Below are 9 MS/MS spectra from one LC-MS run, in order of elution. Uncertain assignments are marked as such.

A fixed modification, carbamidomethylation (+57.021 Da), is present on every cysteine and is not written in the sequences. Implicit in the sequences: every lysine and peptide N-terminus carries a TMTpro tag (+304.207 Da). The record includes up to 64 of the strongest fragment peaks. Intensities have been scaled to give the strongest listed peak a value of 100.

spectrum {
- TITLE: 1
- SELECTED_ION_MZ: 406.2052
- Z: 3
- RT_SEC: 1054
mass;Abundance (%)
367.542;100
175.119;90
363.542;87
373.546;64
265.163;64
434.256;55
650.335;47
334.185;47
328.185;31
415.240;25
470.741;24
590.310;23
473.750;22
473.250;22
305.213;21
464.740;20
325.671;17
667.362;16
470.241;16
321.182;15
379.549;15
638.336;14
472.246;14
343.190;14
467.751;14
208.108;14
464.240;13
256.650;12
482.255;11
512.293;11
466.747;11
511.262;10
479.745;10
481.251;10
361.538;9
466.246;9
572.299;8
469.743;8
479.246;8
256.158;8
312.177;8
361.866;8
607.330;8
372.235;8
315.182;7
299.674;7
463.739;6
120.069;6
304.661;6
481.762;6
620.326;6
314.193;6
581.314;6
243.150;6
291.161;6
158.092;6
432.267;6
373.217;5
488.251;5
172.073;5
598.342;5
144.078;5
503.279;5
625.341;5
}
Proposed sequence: ESS[Phospho]PTRR
Conf.: 90%
Next best: ES[Phospho]SPTRR (prob. 10%)
These differ only in where the modification sits.
Mods: phosphorylation on S3; Monoisotopic mass: 1215.5934 Da; Intensity explained: 36%
Peak annotations for the first candidate:
175.119,y1
432.267,y3
265.163,y4++
434.256,b1
158.092,y1-NH3
314.193,y2-NH3
415.240,y3-NH3
512.293,y4-NH3
256.158,y4-H2O++
256.650,y4-NH3++
598.342,y5-H3PO4
299.674,y5-H3PO4++
343.190,y6-H3PO4++
503.279,b2-H2O
590.310,b3-H3PO4
373.546,p-H3PO4+++
305.213,tag ion

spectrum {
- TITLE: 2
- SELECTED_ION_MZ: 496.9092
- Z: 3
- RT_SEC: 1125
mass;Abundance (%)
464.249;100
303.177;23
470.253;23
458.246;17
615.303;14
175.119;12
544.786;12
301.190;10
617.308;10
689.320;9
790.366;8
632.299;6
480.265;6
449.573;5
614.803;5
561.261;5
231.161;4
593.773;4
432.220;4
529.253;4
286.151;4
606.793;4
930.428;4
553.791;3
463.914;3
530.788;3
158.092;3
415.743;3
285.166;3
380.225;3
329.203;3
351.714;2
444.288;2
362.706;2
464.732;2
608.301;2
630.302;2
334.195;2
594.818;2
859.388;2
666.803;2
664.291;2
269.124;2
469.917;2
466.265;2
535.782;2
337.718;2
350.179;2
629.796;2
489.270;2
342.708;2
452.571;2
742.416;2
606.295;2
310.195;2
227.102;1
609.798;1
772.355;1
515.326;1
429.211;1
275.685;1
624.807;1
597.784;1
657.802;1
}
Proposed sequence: RAS[Phospho]TGAEEQR
Conf.: 98%
Mods: phosphorylation on S3; Monoisotopic mass: 1487.7054 Da; Intensity explained: 64%
Peak annotations:
175.119,y1
303.177,y2
432.220,y3
561.261,y4
632.299,y5
689.320,y6
790.366,y7
231.161,b1++
350.179,b3++
429.211,b5++
464.732,b6++
529.253,b7++
593.773,b8++
657.802,b9++
158.092,y1-NH3
285.166,y2-H2O
286.151,y2-NH3
772.355,y7-H2O
859.388,y8-H3PO4
930.428,y9-H3PO4
515.326,b2-NH3
301.190,b3-H3PO4++
351.714,b4-H3PO4++
380.225,b5-H3PO4++
415.743,b6-H3PO4++
480.265,b7-H3PO4++
544.786,b8-H3PO4++
464.249,p-H3PO4+++

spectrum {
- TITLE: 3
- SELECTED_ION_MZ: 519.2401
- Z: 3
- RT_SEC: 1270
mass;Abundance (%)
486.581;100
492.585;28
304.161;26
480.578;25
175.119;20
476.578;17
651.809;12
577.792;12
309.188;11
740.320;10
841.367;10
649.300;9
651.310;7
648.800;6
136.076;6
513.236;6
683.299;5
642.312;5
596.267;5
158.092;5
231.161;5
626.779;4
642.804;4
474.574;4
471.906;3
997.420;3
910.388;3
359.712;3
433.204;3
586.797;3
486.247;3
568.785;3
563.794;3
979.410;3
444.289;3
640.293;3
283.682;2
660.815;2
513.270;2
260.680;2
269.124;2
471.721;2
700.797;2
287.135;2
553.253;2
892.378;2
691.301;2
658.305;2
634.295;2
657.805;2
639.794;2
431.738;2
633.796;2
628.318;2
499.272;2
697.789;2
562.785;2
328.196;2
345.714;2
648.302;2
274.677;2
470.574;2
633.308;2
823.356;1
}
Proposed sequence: RSS[Phospho]TGSYEER
Conf.: 90%
Next best: RS[Phospho]STGSYEER (prob. 10%)
These differ only in where the modification sits.
Mods: phosphorylation on S3; Monoisotopic mass: 1554.7000 Da; Intensity explained: 60%
Peak annotations for the first candidate:
175.119,y1
304.161,y2
433.204,y3
596.267,y4
683.299,y5
740.320,y6
841.367,y7
231.161,b1++
274.677,b2++
626.779,b8++
691.301,b9++
158.092,y1-NH3
287.135,y2-NH3
823.356,y7-H2O
910.388,y8-H3PO4
997.420,y9-H3PO4
309.188,b3-H3PO4++
359.712,b4-H3PO4++
431.738,b6-H3PO4++
471.721,b6-H2O++
513.270,b7-H3PO4++
553.253,b7-H2O++
577.792,b8-H3PO4++
642.312,b9-H3PO4++
486.581,p-H3PO4+++
513.236,p-H2O+++
136.076,Y immonium

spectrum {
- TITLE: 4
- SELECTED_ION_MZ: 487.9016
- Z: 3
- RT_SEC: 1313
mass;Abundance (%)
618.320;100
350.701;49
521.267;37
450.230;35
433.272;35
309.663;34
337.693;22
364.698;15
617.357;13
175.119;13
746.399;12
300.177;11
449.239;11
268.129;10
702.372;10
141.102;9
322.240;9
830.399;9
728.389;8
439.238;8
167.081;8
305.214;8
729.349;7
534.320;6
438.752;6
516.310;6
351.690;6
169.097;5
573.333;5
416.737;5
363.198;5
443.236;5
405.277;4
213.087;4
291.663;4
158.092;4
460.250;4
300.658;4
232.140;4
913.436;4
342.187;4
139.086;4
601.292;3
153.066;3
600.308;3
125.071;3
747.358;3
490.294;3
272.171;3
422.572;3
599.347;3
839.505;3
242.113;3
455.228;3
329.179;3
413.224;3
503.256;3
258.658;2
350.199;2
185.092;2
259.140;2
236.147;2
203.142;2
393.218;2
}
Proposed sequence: QTT[Phospho]EPASSTR
Conf.: 90%
Next best: QT[Phospho]TEPASSTR (prob. 5%)
These differ only in where the modification sits.
Mods: phosphorylation on T3; Monoisotopic mass: 1460.6833 Da; Intensity explained: 58%
Peak annotations for the first candidate:
175.119,y1
363.198,y3
450.230,y4
521.267,y5
618.320,y6
309.663,y6++
747.358,y7
433.272,b1
534.320,b2
158.092,y1-NH3
259.140,y2-NH3
503.256,y5-H2O
600.308,y6-H2O
601.292,y6-NH3
300.658,y6-H2O++
729.349,y7-H2O
830.399,y8-H3PO4
516.310,b2-H2O
617.357,b3-H3PO4
746.399,b4-H3PO4
405.277,a1
141.102,internal PA-CO
169.097,internal PA
305.214,tag ion

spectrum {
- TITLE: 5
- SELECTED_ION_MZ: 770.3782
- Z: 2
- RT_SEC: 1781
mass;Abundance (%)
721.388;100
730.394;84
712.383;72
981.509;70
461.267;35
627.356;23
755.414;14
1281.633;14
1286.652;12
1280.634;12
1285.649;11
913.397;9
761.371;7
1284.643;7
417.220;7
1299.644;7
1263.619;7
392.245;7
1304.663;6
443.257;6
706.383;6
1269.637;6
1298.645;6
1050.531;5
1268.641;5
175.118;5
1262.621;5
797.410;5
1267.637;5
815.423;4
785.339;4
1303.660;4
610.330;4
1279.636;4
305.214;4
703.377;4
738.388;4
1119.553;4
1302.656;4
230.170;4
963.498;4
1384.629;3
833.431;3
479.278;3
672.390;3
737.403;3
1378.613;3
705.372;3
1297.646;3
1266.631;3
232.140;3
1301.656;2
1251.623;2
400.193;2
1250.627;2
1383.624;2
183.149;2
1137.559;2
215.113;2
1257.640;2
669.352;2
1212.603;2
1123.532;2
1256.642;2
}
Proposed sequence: SS[Phospho]PEQPIGQGR
Conf.: 99%
Mods: phosphorylation on S2; Monoisotopic mass: 1538.7415 Da; Intensity explained: 48%
Peak annotations:
175.118,y1
232.140,y2
417.220,y4
627.356,y6
755.414,y7
981.509,y9
392.245,b1
785.339,b4
913.397,b5
1123.532,b7
215.113,y2-NH3
400.193,y4-NH3
610.330,y6-NH3
738.388,y7-NH3
963.498,y9-H2O
1050.531,y10-H3PO4
461.267,b2-H3PO4
815.423,b5-H3PO4
721.388,p-H3PO4++
761.371,p-H2O++
305.214,tag ion

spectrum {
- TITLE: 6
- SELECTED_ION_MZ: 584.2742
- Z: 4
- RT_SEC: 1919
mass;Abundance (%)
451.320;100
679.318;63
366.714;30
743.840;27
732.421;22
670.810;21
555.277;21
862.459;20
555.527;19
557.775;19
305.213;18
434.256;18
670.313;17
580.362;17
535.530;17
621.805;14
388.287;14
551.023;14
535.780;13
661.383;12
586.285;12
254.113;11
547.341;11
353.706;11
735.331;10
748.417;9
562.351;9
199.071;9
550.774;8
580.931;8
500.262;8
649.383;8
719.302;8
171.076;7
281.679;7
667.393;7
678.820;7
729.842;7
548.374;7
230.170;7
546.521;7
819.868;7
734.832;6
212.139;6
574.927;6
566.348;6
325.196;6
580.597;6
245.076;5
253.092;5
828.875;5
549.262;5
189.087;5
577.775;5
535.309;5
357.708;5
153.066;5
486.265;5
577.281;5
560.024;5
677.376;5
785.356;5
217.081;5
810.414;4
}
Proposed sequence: ELNSNHDGADETS[Phospho]EK
Conf.: 55%
Next best: ELNSNHDGADET[Phospho]SEK (prob. 40%)
These differ only in where the modification sits.
Peak annotations for the first candidate:
451.320,y1
580.362,y2
434.256,b1
547.341,b2
661.383,b3
748.417,b4
862.459,b5
500.262,b6++
557.775,b7++
586.285,b8++
621.805,b9++
679.318,b10++
743.840,b11++
562.351,y2-H2O
281.679,y2-H2O++
649.383,y3-H3PO4
325.196,y3-H3PO4++
549.262,b7-NH3++
577.281,b8-H2O++
577.775,b8-NH3++
670.313,b10-H2O++
670.810,b10-NH3++
734.832,b11-H2O++
735.331,b11-NH3++
785.356,b12-H2O++
828.875,b13-H3PO4++
217.081,internal DE-CO
245.076,internal DE
253.092,internal HD
305.213,tag ion

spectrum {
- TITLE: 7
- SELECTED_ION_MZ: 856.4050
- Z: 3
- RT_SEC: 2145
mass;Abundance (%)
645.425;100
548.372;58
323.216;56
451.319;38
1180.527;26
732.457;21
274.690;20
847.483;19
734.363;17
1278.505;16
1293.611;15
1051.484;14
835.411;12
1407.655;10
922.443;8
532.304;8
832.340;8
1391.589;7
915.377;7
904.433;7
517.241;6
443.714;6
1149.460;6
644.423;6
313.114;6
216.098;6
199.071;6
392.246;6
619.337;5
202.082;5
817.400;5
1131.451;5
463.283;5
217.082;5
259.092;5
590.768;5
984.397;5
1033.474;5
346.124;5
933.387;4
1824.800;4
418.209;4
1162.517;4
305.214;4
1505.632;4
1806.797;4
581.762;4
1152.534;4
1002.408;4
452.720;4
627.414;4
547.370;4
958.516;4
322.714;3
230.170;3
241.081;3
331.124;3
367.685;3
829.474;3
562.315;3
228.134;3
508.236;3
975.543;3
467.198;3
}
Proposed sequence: SAS[Phospho]SDTSEELNSQDSPPK
Conf.: 75%
Next best: SASS[Phospho]DTSEELNSQDSPPK (prob. 20%)
These differ only in where the modification sits.
Peak annotations for the first candidate:
451.319,y1
548.372,y2
274.690,y2++
645.425,y3
323.216,y3++
732.457,y4
847.483,y5
975.543,y6
392.246,b1
463.283,b2
832.340,b5
933.387,b6
1149.460,b8
1278.505,b9
1391.589,b10
1505.632,b11
627.414,y3-H2O
829.474,y5-H2O
958.516,y6-NH3
532.304,b3-H3PO4
619.337,b4-H3PO4
734.363,b5-H3PO4
835.411,b6-H3PO4
915.377,b6-H2O
922.443,b7-H3PO4
1002.408,b7-H2O
1051.484,b8-H3PO4
1131.451,b8-H2O
1180.527,b9-H3PO4
1293.611,b10-H3PO4
1407.655,b11-H3PO4
1824.800,b15-H3PO4
199.071,internal DT-H2O
202.082,internal NS
216.098,internal SQ
217.082,internal DT
228.134,internal LN
241.081,internal EE-H2O
259.092,internal EE
313.114,internal SQD-H2O
331.124,internal SQD
346.124,internal SEE
305.214,tag ion

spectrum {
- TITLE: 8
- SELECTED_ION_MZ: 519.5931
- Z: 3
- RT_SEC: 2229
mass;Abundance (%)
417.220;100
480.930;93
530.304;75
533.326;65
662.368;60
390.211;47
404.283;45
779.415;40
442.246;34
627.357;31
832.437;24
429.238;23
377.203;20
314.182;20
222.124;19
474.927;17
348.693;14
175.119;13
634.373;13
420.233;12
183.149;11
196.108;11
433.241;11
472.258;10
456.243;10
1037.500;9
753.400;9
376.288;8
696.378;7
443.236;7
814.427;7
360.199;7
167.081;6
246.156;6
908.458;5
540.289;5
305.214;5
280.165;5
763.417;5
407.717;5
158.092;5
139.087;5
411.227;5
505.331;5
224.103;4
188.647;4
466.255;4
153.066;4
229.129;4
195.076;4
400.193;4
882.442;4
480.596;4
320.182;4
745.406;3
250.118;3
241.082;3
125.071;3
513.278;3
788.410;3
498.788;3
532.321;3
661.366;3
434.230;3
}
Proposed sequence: VEETS[Phospho]PLGNAR
Conf.: 99%
Mods: phosphorylation on S5; Monoisotopic mass: 1555.7568 Da; Intensity explained: 52%
Peak annotations:
175.119,y1
246.156,y2
360.199,y3
417.220,y4
530.304,y5
627.357,y6
314.182,y6++
404.283,b1
533.326,b2
662.368,b3
763.417,b4
158.092,y1-NH3
229.129,y2-NH3
400.193,y4-NH3
513.278,y5-NH3
696.378,y7-H3PO4
348.693,y7-H3PO4++
745.406,b4-H2O
832.437,b5-H3PO4
376.288,a1
505.331,a2
634.373,a3
305.214,tag ion

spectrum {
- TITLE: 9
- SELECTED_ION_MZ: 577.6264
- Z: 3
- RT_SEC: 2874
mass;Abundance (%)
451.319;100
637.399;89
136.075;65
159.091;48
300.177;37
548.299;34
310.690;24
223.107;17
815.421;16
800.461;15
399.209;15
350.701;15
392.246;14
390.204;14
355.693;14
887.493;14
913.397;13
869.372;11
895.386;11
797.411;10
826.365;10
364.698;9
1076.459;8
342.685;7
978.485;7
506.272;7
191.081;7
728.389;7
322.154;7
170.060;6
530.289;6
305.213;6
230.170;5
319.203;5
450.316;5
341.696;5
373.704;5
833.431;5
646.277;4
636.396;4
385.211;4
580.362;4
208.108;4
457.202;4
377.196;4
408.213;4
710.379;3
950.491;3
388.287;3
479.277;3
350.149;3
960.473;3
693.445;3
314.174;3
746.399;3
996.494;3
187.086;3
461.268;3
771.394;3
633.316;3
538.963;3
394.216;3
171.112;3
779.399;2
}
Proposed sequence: SSS[Phospho]PTSYWK
Conf.: 95%
Mods: phosphorylation on S3; Monoisotopic mass: 1729.8573 Da; Intensity explained: 61%
Peak annotations:
451.319,y1
637.399,y2
319.203,y2++
800.461,y3
887.493,y4
392.246,b1
479.277,b2
646.277,b3
310.690,y2-NH3++
461.268,b2-H2O
548.299,b3-H3PO4
746.399,b5-H3PO4
826.365,b5-H2O
833.431,b6-H3PO4
913.397,b6-H2O
996.494,b7-H3PO4
1076.459,b7-H2O
322.154,internal YW-CO
350.149,internal YW
136.075,Y immonium
159.091,W immonium
305.213,tag ion

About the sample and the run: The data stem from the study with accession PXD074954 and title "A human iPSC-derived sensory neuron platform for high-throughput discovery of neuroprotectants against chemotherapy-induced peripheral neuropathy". Sample source (organism): Homo sapiens. SDS lysis, reduction/alkylation, methanol/chloroform precipitation, Lys-C/trypsin digestion, Fe-NTA phosphopeptide enrichment, TMTpro 18plex labelling, high-pH reversed-phase fractionation into 24 fractions, LC-MS/MS on Orbitrap Ascend. Recorded for this sample: run type: fraction series; extract: Fe-NTA phosphopeptide enrichment; fraction: 7. Proteolytic enzyme: trypsin. MS2 spectra: HCD, acquired on Orbitrap Ascend.